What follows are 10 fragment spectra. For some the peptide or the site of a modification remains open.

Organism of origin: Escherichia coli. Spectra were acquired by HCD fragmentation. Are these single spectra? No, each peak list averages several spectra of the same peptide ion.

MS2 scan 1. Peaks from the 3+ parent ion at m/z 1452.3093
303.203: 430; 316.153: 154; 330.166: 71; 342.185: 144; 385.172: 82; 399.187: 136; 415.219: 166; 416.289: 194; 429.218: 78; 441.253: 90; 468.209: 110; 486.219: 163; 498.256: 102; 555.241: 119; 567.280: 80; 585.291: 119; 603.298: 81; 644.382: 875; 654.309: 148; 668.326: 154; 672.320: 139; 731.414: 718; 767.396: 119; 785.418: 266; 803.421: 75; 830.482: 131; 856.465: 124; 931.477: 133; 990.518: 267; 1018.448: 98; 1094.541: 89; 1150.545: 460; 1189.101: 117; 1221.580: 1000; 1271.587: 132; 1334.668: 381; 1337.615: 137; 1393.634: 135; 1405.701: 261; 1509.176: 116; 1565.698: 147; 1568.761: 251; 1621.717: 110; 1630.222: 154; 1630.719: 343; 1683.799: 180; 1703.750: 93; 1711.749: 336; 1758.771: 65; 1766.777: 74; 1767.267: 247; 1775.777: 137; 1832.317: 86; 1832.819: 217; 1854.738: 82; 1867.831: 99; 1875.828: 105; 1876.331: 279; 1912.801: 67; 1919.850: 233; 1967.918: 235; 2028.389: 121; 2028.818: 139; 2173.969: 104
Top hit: VSIDTSSLQYEN(deam)DDLMRPDFN(deam)NDDYAIAC(cam)C(cam)VSPMIVGK
Assignment confidence: 0.60
Lower-ranked matches: VSIDTSSLQYEN(deam)DDLMRPDFNN(deam)DDYAIAC(cam)C(cam)VSPMIVGK (confidence 0.35); VSIDTSSLQYENDDLMRPDFN(deam)N(deam)DDYAIAC(cam)C(cam)VSPMIVGK (confidence 0.05)
Peak assignments, taking the likeliest candidate: 303.203 (y_3) | 316.153 (internal SID) | 330.166 (internal IDT) | 342.185 (internal PMI) | 415.219 (b_4) | 416.289 (y_4) | 429.218 (internal SPMI) | 441.253 (internal PMIV) | 498.256 (b_5-H2O) | 585.291 (b_6-H2O) | 603.298 (b_6) | 644.382 (y_6) | 672.320 (b_7-H2O) | 731.414 (y_7) | 803.421 (b_8) | 830.482 (y_8) | 931.477 (b_9) | 990.518 (y_9) | 1094.541 (b_10) | 1150.545 (y_10) | 1221.580 (y_11) | 1334.668 (y_12) | 1405.701 (y_13) | 1509.176 (y_26^2+) | 1568.761 (y_14) | 1683.799 (y_15) | 1703.750 (y_29-H2O^2+) | 1867.831 (y_32-H2O^2+) | 2028.389 (y_35^2+)

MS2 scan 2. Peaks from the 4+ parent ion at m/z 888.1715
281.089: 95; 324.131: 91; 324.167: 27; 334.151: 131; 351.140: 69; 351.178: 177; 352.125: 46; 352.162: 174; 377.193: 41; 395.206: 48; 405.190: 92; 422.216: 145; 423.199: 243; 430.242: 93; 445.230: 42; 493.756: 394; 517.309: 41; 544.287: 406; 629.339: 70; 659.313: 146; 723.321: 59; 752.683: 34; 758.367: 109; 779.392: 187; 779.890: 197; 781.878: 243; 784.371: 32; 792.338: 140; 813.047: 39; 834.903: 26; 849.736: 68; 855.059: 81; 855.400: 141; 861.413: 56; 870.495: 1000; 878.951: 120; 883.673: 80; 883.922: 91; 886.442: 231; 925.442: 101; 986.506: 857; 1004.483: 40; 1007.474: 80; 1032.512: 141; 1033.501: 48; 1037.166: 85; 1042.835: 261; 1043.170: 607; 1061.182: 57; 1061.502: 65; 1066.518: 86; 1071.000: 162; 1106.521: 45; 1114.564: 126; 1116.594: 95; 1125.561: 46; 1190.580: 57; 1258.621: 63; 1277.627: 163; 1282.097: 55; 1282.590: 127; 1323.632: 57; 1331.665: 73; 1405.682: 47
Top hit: VN(deam)HAPAN(deam)AQEHEAARPSPQHQYQPPYASAQPR
Assignment confidence: 0.90
Lower-ranked matches: n/a
Stretches of unproven order: V1-H3, P5-E10, H11-E12, A13-H20, P25-Y26, A27-R32
Peak assignments: 324.131 (internal N(deam)HA) | 324.167 (a_3) | 334.151 (b_3-H2O) | 352.162 (b_3) | 377.193 (internal HAPA) | 395.206 (a_4) | 405.190 (b_4-H2O) | 423.199 (b_4) | 445.230 (y_8^2+) | 493.756 (y_9^2+) | 629.339 (y_6) | 855.400 (b_23^3+) | 883.673 (precursor-H2O^4+) | 883.922 (precursor-NH3^4+) | 986.506 (y_9) | 1043.170 (y_28^3+) | 1114.564 (y_10) | 1125.561 (y_20^2+) | 1258.621 (y_22^2+) | 1277.627 (y_11) | 1282.590 (b_23^2+) | 1405.682 (y_12)

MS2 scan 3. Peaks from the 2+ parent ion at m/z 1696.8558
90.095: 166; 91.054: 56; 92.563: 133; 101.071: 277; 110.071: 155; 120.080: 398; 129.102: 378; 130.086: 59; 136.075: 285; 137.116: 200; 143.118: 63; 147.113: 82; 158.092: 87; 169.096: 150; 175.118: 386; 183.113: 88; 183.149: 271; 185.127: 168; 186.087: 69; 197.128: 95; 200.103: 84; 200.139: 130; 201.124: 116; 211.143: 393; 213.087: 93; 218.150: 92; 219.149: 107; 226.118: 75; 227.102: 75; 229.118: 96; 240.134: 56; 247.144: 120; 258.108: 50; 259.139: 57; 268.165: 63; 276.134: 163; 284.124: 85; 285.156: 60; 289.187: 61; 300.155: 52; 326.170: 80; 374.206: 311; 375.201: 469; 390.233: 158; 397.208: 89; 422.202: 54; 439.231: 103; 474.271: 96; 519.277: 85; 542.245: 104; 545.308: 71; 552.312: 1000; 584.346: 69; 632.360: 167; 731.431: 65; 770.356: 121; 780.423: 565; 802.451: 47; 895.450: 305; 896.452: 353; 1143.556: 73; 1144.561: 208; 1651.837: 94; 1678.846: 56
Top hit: VFQVAKEN(deam)NFALPAVNC(cam)VGTDSIN(deam)AVLETAAK
Assignment confidence: 0.25
Lower-ranked matches: VFQVAKEN(deam)N(deam)FALPAVNC(cam)VGTDSINAVLETAAK (confidence 0.20); VFQVAKENN(deam)FALPAVNC(cam)VGTDSIN(deam)AVLETAAK (confidence 0.15); VFQVAKENNFALPAVN(deam)C(cam)VGTDSIN(deam)AVLETAAK (confidence 0.10); something else (confidence 0.30)
Peak assignments, taking the likeliest candidate: 101.071 (immonium Q) | 120.080 (immonium F) | 129.102 (y_1-H2O) | 130.086 (y_1-NH3) | 147.113 (y_1) | 200.139 (y_2-H2O) | 201.124 (y_2-NH3) | 218.150 (y_2) | 219.149 (a_2) | 247.144 (b_2) | 268.165 (internal PAV) | 285.156 (internal AVN) | 289.187 (y_3) | 300.155 (internal IN(deam)A) | 375.201 (b_3) | 390.233 (y_4) | 474.271 (b_4) | 519.277 (y_5) | 542.245 (internal PAVNC(cam)) | 545.308 (b_5) | 632.360 (y_6) | 731.431 (y_7) | 802.451 (b_7)

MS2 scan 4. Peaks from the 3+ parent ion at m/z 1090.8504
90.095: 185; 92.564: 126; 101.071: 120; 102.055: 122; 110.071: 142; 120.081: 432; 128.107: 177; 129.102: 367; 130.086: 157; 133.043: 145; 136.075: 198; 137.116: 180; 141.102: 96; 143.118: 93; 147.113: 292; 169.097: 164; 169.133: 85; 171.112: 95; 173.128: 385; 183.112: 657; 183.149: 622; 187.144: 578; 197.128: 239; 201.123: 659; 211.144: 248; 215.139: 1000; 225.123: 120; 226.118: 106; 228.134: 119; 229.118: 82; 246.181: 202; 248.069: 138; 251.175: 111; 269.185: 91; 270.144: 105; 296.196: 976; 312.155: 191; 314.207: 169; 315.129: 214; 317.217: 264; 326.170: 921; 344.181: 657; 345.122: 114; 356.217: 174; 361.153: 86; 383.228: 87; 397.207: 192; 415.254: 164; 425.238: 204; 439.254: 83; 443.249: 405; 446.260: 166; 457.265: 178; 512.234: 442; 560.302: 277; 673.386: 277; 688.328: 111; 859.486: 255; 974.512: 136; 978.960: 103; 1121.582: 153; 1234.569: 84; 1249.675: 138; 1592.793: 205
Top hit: VTLELSGCPIDADGFC(cam)PMDKFDSVLNEAVK
Assignment confidence: 0.99
Lower-ranked matches: n/a
Stretches of unproven order: V1-T2, L5-C8, P9-D13, G14-C16, P17-D19, S23-V24
Peak assignments: 102.055 (immonium E) | 120.081 (immonium F) | 129.102 (y_1-H2O) | 130.086 (y_1-NH3) | 133.043 (immonium C(cam)) | 143.118 (internal AV-CO) | 147.113 (y_1) | 171.112 (internal AV) | 173.128 (a_2) | 183.112 (b_2-H2O) | 183.149 (internal PI-CO) | 187.144 (internal TL-CO) | 197.128 (internal TL-H2O) | 201.123 (b_2) | 211.144 (internal PI) | 215.139 (internal TL) | 228.134 (internal LN) | 229.118 (internal ID) | 246.181 (y_2) | 248.069 (internal SGC) | 296.196 (b_3-H2O) | 314.207 (b_3) | 315.129 (internal NEA) | 317.217 (y_3) | 326.170 (internal PID) | 344.181 (internal TLE) | 345.122 (internal SGCP) | 356.217 (internal LEL) | 361.153 (internal LSGC) | 397.207 (internal PIDA) | 415.254 (a_4) | 425.238 (b_4-H2O) | 443.249 (b_4) | 446.260 (y_4) | 457.265 (internal TLEL) | 512.234 (internal PIDAD) | 560.302 (y_5) | 673.386 (y_6) | 859.486 (y_8) | 974.512 (y_9) | 978.960 (y_17^2+) | 1121.582 (y_10) | 1234.569 (y_22^2+) | 1249.675 (y_11) | 1592.793 (y_14)

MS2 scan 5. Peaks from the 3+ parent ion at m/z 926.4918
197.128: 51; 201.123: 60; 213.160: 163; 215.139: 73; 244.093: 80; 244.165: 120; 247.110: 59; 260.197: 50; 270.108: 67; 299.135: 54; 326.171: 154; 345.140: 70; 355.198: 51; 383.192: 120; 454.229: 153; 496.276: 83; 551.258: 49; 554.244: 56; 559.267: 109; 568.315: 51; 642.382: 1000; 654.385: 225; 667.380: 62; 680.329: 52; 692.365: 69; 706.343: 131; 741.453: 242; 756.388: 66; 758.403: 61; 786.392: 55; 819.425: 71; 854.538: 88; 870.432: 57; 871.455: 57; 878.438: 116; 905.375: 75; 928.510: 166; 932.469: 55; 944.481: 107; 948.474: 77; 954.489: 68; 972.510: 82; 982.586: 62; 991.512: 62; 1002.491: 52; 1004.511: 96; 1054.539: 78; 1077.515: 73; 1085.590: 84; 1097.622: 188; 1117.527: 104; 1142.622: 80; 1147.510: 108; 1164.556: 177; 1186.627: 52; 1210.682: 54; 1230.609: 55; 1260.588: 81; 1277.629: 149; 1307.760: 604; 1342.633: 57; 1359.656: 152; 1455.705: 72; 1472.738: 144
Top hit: VIN(deam)DKGEN(deam)GWLEIPIDQLVPGDIIK
Assignment confidence: 0.90
Lower-ranked matches: n/a
Stretches of unproven order: V1-I2, N3-I13, P14-I15, P20-I23, I24-K25
Peak assignments: 213.160 (b_2) | 260.197 (y_2) | 270.108 (internal PGD) | 326.171 (internal PID) | 383.192 (internal PGDI) | 454.229 (internal PIDQ) | 496.276 (internal PGDII) | 642.382 (y_6) | 654.385 (y_12^2+) | 741.453 (y_7) | 854.538 (y_8) | 982.586 (y_9) | 1097.622 (y_10) | 1307.760 (y_12)

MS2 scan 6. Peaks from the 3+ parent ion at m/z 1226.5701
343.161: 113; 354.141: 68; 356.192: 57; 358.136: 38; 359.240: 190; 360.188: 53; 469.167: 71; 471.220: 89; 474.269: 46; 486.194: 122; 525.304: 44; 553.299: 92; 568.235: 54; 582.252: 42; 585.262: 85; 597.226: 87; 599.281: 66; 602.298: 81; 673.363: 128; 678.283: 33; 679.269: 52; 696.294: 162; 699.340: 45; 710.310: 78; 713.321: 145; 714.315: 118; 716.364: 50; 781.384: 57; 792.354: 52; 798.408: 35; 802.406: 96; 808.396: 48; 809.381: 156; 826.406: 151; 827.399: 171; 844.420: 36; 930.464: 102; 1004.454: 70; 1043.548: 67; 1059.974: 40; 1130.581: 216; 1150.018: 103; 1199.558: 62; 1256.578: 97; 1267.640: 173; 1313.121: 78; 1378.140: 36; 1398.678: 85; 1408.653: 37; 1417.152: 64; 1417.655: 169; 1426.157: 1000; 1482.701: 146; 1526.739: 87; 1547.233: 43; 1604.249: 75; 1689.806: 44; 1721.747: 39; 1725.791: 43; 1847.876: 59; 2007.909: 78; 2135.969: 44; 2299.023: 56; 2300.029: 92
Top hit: VQDQN(deam)QIPELNVYQC(cam)GTYQMHSLQEAQDIAR
Assignment confidence: 0.75
Lower-ranked matches: VQDQNQ(deam)IPELNVYQC(cam)GTYQMHSLQEAQDIAR (confidence 0.15); VQDQNQIPELN(deam)VYQC(cam)GTYQMHSLQEAQDIAR (confidence 0.05)
Peak assignments, taking the likeliest candidate: 343.161 (b_3) | 359.240 (y_3) | 471.220 (b_4) | 474.269 (y_4) | 553.299 (internal PELNV) | 568.235 (b_5-H2O) | 673.363 (y_6) | 696.294 (b_6-H2O) | 716.364 (internal PELNVY) | 802.406 (y_7) | 809.381 (b_7-H2O) | 930.464 (y_8) | 1004.454 (y_17^2+) | 1043.548 (y_9) | 1059.974 (y_18-NH3^2+) | 1130.581 (y_10) | 1150.018 (y_19^2+) | 1199.558 (y_20^2+) | 1256.578 (y_21^2+) | 1267.640 (y_11) | 1313.121 (y_22^2+) | 1398.678 (y_12) | 1417.152 (y_24-H2O^2+) | 1417.655 (y_24-NH3^2+) | 1426.157 (y_24^2+) | 1482.701 (y_25^2+) | 1526.739 (y_13) | 1604.249 (y_27^2+) | 1689.806 (y_14) | 1725.791 (y_29^2+) | 1847.876 (y_16) | 2007.909 (y_17) | 2135.969 (y_18) | 2299.023 (y_19) | 2300.029 (y_19 M+1)

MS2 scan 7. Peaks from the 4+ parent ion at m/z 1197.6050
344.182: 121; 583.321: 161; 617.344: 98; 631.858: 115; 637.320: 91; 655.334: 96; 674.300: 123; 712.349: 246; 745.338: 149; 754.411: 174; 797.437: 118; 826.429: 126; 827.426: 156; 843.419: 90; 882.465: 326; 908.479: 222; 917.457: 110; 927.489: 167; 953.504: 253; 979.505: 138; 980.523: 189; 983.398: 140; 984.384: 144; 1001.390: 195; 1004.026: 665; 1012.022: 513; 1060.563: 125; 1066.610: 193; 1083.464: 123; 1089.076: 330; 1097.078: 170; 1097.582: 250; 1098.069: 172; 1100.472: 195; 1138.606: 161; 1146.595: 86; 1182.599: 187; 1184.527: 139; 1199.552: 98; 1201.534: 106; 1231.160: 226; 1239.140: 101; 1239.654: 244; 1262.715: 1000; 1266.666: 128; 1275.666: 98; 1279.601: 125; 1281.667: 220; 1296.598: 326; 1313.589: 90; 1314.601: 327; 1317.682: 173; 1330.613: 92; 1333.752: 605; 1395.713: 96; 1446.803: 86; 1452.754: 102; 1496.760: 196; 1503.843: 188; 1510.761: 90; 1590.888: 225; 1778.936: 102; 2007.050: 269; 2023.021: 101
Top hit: VSFSYDGNMVTLPVEISEGLTAGQVGLPM(ox)GMSGIAPVLAGAHLEDLK
Assignment confidence: 0.80
Lower-ranked matches: VSFSYDGNMVTLPVEISEGLTAGQVGLPMGM(ox)SGIAPVLAGAHLEDLK (confidence 0.05)
Peak assignments, taking the likeliest candidate: 583.321 (y_11^2+) | 617.344 (y_5) | 631.858 (y_12^2+) | 655.334 (internal PVEISE) | 754.411 (y_6) | 826.429 (y_25^3+) | 882.465 (y_8) | 953.504 (y_9) | 983.398 (b_9-H2O) | 984.384 (b_9-NH3) | 1001.390 (b_9) | 1012.022 (y_20^2+) | 1066.610 (y_10) | 1083.464 (b_10-NH3) | 1097.078 (y_22^2+) | 1097.582 (y_22^2+ M+1) | 1098.069 (y_22^2+ M+2) | 1100.472 (b_10) | 1146.595 (y_23^2+) | 1184.527 (b_11-NH3) | 1201.534 (b_11) | 1239.140 (y_25^2+) | 1239.654 (y_25^2+ M+1) | 1262.715 (y_12) | 1296.598 (b_12-H2O) | 1314.601 (b_12) | 1333.752 (y_13) | 1446.803 (y_14) | 1503.843 (y_15) | 1510.761 (b_14) | 1590.888 (y_16) | 1778.936 (y_18) | 2023.021 (y_20)

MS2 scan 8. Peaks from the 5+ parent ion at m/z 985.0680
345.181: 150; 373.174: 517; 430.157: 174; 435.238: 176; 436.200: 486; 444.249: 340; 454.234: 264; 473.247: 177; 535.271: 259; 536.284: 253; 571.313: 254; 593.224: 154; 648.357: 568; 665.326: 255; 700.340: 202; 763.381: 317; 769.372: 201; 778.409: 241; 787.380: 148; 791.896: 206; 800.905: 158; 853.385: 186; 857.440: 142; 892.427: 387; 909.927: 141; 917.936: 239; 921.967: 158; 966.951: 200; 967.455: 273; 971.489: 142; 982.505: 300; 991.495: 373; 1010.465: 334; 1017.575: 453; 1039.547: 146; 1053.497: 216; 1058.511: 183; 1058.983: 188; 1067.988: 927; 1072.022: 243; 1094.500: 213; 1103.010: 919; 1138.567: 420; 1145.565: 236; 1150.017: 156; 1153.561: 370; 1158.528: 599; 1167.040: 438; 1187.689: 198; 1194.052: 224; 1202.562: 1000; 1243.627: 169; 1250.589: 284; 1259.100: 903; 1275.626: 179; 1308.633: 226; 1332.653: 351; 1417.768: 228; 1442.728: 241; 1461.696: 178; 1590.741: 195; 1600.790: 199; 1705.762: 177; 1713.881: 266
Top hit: VTDGVVTDEIHYLSAIEEGNYVIAQANSNLDEEGHFVEDLVTC(cam)R
Assignment confidence: 0.99
Lower-ranked matches: n/a
Stretches of unproven order: V1-G4, T7-Y12, S14-A15, E18-N20, A26-N27, T42-R44
Peak assignments: 345.181 (a_4) | 373.174 (b_4) | 430.157 (internal EEGN) | 436.200 (y_3) | 454.234 (b_5-H2O) | 535.271 (y_4) | 571.313 (b_6) | 648.357 (y_5) | 665.326 (b_12^2+) | 763.381 (y_6) | 769.372 (b_8-H2O) | 791.896 (b_15-H2O^2+) | 800.905 (b_15^2+) | 853.385 (y_14^2+) | 857.440 (b_16^2+) | 892.427 (y_7) | 909.927 (y_15^2+) | 921.967 (b_17^2+) | 966.951 (y_16^2+) | 967.455 (y_16^2+ M+1) | 991.495 (y_8) | 1010.465 (y_17^2+) | 1058.983 (y_18-NH3^2+) | 1072.022 (b_20^2+) | 1094.500 (y_19-NH3^2+) | 1103.010 (y_19^2+) | 1138.567 (y_9) | 1153.561 (b_21^2+) | 1158.528 (y_20-NH3^2+) | 1167.040 (y_20^2+) | 1202.562 (y_21^2+) | 1259.100 (y_22^2+) | 1275.626 (y_10) | 1308.633 (y_23^2+) | 1332.653 (y_11) | 1442.728 (b_13) | 1461.696 (y_12) | 1590.741 (y_13) | 1600.790 (b_15) | 1705.762 (y_14) | 1713.881 (b_16)

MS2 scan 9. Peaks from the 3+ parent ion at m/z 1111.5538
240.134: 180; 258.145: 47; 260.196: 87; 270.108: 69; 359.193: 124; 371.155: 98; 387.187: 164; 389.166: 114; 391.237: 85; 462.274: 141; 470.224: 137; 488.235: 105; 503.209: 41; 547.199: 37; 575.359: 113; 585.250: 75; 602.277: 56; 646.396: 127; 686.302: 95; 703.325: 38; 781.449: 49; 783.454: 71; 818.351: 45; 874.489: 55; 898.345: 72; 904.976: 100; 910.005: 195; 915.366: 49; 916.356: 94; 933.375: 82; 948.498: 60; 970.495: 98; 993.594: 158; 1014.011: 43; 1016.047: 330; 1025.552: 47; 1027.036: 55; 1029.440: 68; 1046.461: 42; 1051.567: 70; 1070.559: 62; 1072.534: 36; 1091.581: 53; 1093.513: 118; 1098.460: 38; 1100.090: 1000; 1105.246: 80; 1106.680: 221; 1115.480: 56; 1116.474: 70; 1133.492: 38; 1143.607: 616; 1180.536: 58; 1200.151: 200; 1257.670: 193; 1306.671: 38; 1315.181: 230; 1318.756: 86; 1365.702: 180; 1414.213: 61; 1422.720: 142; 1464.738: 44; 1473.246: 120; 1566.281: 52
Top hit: VTGETN(deam)TDDLSPAPDAWSRPDIPLHALAMLK
Assignment confidence: 0.99
Lower-ranked matches: n/a
Stretches of unproven order: V1-G3, P14-D15, S18-R19, P20-D21, P23-L24, L30-K31
Peak assignments: 240.134 (b_3-H2O) | 258.145 (b_3) | 260.196 (y_2) | 359.193 (a_4) | 387.187 (b_4) | 389.166 (internal TGET) | 391.237 (y_3) | 462.274 (y_4) | 470.224 (b_5-H2O) | 488.235 (b_5) | 575.359 (y_5) | 585.250 (b_6-H2O) | 646.396 (y_6) | 686.302 (b_7-H2O) | 781.449 (y_14^2+) | 783.454 (y_7) | 874.489 (y_15^2+) | 910.005 (y_16^2+) | 916.356 (b_9-H2O) | 993.594 (y_9) | 1016.047 (y_18^2+) | 1029.440 (b_10-H2O) | 1051.567 (y_19^2+) | 1091.581 (y_20-NH3^2+) | 1100.090 (y_20^2+) | 1106.680 (y_10) | 1116.474 (b_11-H2O) | 1143.607 (y_21^2+) | 1200.151 (y_22^2+) | 1257.670 (y_23^2+) | 1306.671 (y_24-NH3^2+) | 1315.181 (y_24^2+) | 1318.756 (y_12) | 1365.702 (y_25^2+) | 1414.213 (y_26-H2O^2+) | 1464.738 (y_27-H2O^2+)

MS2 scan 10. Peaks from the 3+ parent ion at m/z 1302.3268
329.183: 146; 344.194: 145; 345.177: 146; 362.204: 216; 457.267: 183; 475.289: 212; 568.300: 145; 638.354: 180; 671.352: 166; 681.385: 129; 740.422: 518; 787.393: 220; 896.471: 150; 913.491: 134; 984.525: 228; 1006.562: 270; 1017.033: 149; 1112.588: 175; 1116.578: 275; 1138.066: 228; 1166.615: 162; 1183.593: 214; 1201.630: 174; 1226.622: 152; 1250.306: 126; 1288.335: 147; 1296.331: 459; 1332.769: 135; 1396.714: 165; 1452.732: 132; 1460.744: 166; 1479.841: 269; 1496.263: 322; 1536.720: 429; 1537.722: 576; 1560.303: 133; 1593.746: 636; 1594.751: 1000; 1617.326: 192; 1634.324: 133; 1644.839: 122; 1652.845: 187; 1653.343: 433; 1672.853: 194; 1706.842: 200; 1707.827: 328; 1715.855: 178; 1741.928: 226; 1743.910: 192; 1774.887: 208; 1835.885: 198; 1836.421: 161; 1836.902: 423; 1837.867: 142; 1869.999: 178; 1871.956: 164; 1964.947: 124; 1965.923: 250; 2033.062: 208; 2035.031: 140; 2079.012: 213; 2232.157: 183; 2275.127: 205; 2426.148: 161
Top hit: VGSLGWAN(deam)KAQNFEAVAQYQFDFGLRPSLAYLQSK
Assignment confidence: 0.65
Lower-ranked matches: VGSLGWANKAQN(deam)FEAVAQYQFDFGLRPSLAYLQSK (confidence 0.30)
Peak assignments, taking the likeliest candidate: 329.183 (internal LQS) | 344.194 (y_3-H2O) | 345.177 (y_3-NH3) | 362.204 (y_3) | 475.289 (y_4) | 638.354 (y_5) | 671.352 (b_7) | 740.422 (y_13^2+) | 896.471 (b_9-H2O) | 1006.562 (y_9) | 1017.033 (y_17^2+) | 1116.578 (y_19^2+) | 1201.630 (y_21^2+) | 1250.306 (y_33^3+) | 1296.331 (precursor-H2O^3+) | 1332.769 (y_12) | 1396.714 (y_24^2+) | 1460.744 (y_25^2+) | 1479.841 (y_13) | 1496.263 (y_26^2+) | 1560.303 (y_27^2+) | 1634.324 (b_30^2+) | 1644.839 (y_29-NH3^2+) | 1653.343 (y_29^2+) | 1706.842 (b_31-H2O^2+) | 1715.855 (b_31^2+) | 1741.928 (y_15) | 1774.887 (y_31^2+) | 1836.421 (b_33^2+) | 1836.902 (b_33^2+ M+1) | 1869.999 (y_16) | 2033.062 (y_17) | 2232.157 (y_19) | 2426.148 (b_22)